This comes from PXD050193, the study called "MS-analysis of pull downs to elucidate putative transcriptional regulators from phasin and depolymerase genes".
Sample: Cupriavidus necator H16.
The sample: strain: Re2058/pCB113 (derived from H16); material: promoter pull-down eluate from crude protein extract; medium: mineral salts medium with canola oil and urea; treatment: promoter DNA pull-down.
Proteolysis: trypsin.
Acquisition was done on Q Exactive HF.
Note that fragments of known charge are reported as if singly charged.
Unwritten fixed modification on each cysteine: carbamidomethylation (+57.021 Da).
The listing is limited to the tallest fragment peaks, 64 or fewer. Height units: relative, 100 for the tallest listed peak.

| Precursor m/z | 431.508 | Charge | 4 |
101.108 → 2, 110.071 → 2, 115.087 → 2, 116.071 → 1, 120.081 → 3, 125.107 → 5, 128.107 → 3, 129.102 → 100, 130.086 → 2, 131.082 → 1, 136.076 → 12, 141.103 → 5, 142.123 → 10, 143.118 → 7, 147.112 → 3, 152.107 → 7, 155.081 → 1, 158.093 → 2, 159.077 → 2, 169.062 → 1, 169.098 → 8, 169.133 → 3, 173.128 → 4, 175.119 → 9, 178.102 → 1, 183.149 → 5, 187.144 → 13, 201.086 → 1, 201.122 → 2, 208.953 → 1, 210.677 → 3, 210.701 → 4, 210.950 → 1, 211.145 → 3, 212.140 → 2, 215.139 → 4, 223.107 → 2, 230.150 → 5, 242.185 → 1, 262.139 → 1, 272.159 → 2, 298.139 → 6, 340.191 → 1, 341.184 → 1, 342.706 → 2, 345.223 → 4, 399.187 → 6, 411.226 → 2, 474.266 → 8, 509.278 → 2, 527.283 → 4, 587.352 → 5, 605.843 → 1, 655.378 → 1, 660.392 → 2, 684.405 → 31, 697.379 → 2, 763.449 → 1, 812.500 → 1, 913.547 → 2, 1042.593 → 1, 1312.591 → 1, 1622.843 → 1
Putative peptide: LTGIKPAETKPLEAVR (0.99)
Elemental formula: C77H135N21O23
Share of listed intensity explained: 32%
Bonds covered: 11 of 15
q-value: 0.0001
Protein match: Periplasmic chaperone PpiD (H16_A1499, Q0KBJ0)
Measured neutral mass: 1722.003 Da
Marked peaks: {"101.108": "imm(K)", "158.093": "y1-NH3", "175.119": "y1", "187.144": "a2", "215.139": "b2", "272.159": "b3", "298.139": "internal-PAE", "342.706": "y6^2+", "345.223": "y3", "399.187": "internal-PAET", "411.226": "internal-PLEA", "474.266": "y4", "527.283": "internal-PAETK", "587.352": "y5", "605.843": "y11^2+", "684.405": "y6", "812.500": "y7", "913.547": "y8", "1042.593": "y9"}